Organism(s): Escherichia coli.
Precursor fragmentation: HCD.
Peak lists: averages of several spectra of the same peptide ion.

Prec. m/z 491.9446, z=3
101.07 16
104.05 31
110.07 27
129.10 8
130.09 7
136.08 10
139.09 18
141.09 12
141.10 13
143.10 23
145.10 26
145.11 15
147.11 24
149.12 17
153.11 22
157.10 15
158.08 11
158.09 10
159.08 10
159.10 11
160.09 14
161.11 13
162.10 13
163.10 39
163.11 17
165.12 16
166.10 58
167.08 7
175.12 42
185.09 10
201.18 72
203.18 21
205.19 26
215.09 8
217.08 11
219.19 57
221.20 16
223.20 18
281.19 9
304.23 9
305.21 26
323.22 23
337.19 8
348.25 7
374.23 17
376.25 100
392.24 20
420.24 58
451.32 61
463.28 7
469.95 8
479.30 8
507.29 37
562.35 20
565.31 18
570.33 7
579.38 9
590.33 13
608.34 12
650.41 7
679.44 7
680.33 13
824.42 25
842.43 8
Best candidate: [iTRAQ8plex]-AMTTDAQK[iTRAQ8plex], probability 0.99
Elemental formula: C48[13C]14H108N16[15N]2O20S | Calculated monoisotopic mass: 1472.8118 Da | Protein's organism: Escherichia coli
Annotated peaks:
101.07  Imm-Q
104.05  Imm-M
305.21  cleaved tag
348.25  a1
376.25  b1
451.32  y1
479.30  a2
507.29  b2
562.35  y2-17
579.38  y2
590.33  b3-18
608.34  b3
650.41  y3
824.42  b5